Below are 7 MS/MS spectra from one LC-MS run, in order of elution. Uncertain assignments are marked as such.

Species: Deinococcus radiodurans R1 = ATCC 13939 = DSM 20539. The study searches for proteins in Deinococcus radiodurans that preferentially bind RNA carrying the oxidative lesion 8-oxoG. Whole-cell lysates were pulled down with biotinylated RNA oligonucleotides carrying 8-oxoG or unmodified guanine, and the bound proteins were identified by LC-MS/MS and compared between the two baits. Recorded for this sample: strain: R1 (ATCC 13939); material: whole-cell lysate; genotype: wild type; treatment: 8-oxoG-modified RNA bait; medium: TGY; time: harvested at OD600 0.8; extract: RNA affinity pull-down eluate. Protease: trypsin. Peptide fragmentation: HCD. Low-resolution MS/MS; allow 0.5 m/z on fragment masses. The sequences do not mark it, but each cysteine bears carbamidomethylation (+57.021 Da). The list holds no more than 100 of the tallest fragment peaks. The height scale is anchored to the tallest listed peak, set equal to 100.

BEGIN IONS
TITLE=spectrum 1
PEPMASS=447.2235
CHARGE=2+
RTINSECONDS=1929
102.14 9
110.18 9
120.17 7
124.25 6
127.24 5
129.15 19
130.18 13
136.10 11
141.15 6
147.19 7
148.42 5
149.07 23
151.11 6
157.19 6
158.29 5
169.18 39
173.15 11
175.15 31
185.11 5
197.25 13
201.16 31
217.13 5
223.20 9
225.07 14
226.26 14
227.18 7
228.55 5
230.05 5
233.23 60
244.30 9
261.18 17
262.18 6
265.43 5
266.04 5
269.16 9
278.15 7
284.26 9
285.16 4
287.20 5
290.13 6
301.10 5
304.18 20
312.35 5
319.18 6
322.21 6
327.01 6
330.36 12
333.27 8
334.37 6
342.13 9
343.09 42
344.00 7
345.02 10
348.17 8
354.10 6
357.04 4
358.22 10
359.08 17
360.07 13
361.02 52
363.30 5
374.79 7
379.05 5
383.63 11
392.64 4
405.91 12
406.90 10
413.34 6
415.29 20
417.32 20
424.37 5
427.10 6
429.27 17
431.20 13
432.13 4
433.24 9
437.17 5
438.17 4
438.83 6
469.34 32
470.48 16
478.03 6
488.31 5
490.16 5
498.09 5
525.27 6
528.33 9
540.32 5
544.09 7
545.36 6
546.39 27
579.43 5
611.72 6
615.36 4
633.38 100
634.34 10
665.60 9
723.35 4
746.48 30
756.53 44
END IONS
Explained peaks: {"175.15": "y1 +R", "304.18": "y2 +E", "417.32": "y3 +L", "546.39": "y4 +E", "633.38": "y5 +S", "746.48": "y6 +L", "261.18": "b2 +M[Oxidation]L", "348.17": "b3 +S", "157.19": "y1-H2O", "287.20": "y2-NH3", "528.33": "y4-H2O", "615.36": "y5-H2O", "120.17": "a1", "233.23": "a2", "634.34": "y5 isotope"}
Peptide: M[Oxidation]LSELER [0.95]
Modified residues: oxidation on M1
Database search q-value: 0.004
Neutral mass: 892.432 Da

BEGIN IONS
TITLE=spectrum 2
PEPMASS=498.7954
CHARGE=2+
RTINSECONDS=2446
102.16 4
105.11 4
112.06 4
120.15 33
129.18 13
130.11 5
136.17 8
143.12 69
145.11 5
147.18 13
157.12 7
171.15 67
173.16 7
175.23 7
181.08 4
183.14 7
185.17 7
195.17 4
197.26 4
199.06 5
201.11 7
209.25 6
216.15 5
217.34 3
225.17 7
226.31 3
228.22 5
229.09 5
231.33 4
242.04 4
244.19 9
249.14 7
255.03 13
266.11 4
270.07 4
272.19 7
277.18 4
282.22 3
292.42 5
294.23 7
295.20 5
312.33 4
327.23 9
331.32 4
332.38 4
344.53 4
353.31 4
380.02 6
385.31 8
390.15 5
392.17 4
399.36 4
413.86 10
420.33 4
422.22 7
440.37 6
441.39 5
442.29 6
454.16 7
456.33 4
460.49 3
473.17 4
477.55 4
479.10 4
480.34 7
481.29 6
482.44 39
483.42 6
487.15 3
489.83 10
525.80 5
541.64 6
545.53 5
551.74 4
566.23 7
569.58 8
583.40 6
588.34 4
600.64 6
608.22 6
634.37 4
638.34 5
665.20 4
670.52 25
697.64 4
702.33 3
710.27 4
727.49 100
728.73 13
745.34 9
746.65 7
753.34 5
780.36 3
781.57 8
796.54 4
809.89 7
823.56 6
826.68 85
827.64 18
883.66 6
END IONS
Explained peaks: {"147.18": "y1 +K", "670.52": "y7", "727.49": "y8 +G", "826.68": "y9 +V", "413.86": "y9^2+", "883.66": "y10 +G", "171.15": "b2 +LG", "327.23": "b4 +VG", "129.18": "y1-H2O", "143.12": "a2", "489.83": "precursor-H2O^2+", "827.64": "y9 isotope"}
Peptide: LGVGQAPAVGK [0.65]; something else [0.35]
Neutral mass: 995.576 Da

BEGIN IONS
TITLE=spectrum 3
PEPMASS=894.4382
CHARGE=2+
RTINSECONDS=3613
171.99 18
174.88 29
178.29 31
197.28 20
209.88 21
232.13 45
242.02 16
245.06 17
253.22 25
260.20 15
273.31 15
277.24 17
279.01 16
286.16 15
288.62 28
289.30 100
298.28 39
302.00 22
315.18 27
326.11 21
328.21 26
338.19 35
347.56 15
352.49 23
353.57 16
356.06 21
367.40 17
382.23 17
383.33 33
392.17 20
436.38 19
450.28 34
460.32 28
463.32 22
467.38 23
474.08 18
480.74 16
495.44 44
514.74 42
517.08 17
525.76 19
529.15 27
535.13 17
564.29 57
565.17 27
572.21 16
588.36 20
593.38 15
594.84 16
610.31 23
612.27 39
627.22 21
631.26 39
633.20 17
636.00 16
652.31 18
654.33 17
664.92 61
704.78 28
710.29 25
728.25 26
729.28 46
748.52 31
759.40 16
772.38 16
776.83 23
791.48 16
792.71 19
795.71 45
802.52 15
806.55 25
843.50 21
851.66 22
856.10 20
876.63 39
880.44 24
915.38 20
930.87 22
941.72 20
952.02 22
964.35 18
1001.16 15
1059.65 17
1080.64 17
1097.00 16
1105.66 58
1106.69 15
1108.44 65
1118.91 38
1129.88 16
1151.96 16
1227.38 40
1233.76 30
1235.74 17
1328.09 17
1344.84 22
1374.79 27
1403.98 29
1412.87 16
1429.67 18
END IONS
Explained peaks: {"289.30": "y2 +NR", "729.28": "y7", "843.50": "y8 +N", "1105.66": "y10 +FD", "1233.76": "y11 +Q", "298.28": "b3 +ALL", "1059.65": "b9", "802.52": "a7 or y14^2+", "1106.69": "y10 isotope"}
Peptide: ALLEQQFDNPSAGQNR [0.75]; something else [0.25]
Neutral mass: 1786.862 Da

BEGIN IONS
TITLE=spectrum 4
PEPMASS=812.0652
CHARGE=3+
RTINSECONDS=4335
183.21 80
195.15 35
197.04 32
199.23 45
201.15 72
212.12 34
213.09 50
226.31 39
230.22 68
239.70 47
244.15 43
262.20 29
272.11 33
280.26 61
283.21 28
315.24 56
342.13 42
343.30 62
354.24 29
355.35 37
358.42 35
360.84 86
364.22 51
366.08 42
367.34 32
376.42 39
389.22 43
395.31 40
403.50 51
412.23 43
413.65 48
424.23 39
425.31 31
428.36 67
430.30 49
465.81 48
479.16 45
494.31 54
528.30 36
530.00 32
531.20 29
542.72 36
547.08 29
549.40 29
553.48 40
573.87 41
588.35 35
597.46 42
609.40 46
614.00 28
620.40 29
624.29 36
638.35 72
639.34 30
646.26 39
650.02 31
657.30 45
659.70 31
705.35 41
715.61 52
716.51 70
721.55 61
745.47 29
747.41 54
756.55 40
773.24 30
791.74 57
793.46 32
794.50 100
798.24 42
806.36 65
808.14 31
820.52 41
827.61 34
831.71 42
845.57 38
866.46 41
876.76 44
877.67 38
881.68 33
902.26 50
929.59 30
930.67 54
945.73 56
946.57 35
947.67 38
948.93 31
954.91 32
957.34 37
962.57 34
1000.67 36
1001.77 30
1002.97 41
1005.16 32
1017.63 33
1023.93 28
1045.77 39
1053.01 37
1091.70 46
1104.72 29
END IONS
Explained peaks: nothing assigned
Peptide: none found
Neutral mass: 2433.174 Da

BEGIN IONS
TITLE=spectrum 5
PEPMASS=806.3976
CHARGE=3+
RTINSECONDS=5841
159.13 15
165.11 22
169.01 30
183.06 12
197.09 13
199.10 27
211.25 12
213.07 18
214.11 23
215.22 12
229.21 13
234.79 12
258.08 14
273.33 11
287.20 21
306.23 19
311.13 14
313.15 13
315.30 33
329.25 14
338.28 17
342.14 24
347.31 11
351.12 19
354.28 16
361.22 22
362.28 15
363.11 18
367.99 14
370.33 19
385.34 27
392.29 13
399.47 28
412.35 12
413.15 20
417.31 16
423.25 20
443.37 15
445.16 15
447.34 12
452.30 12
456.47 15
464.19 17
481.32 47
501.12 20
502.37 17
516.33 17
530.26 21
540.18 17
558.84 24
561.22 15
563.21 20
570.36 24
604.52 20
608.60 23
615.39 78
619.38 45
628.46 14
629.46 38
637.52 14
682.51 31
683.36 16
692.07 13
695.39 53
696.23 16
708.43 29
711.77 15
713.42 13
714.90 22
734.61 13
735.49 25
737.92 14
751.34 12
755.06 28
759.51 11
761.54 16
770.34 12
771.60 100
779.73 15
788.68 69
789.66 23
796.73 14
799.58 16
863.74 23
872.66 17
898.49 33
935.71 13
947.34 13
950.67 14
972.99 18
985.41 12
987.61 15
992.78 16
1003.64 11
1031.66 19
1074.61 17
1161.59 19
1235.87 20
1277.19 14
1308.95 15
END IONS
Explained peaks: nothing assigned
Peptide: unidentified
Neutral mass: 2416.171 Da

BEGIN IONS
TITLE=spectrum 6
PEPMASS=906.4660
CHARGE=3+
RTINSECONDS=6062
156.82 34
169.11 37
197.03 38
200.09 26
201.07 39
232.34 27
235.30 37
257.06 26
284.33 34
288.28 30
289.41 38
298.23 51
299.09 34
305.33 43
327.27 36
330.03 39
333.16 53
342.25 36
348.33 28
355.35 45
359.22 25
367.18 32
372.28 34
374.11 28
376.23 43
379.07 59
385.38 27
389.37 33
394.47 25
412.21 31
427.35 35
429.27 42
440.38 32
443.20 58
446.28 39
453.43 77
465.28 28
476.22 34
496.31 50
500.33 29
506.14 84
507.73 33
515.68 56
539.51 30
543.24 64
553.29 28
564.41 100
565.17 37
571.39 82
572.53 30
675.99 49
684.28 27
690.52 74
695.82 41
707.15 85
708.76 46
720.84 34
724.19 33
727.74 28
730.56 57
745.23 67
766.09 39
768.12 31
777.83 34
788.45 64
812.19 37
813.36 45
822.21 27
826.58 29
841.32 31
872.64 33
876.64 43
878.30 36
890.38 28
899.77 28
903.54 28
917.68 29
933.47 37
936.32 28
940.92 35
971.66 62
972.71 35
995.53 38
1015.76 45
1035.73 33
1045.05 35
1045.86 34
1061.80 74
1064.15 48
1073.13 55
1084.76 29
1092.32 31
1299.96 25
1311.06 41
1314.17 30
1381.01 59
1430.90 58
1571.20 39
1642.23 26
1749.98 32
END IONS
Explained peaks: nothing assigned
Peptide: unidentified
Neutral mass: 2716.376 Da

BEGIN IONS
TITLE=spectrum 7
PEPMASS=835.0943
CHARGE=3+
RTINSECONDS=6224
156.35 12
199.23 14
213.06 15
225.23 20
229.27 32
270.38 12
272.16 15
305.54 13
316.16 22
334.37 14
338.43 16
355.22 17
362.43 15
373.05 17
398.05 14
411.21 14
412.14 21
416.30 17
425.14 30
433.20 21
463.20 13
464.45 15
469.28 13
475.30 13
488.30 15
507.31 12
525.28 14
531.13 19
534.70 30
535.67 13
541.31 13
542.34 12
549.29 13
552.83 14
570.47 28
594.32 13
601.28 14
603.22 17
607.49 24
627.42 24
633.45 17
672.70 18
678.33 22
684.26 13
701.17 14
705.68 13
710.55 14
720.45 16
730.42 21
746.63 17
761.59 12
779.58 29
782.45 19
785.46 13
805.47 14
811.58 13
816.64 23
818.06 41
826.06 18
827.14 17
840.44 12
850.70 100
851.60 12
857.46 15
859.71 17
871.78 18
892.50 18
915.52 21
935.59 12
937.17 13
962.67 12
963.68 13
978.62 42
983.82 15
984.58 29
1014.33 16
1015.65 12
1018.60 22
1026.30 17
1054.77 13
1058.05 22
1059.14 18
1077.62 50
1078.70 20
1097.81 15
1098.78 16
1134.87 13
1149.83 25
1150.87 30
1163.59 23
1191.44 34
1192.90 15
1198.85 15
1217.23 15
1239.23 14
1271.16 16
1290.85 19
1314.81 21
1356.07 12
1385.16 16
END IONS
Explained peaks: nothing assigned
Peptide: no reliable match
Neutral mass: 2502.261 Da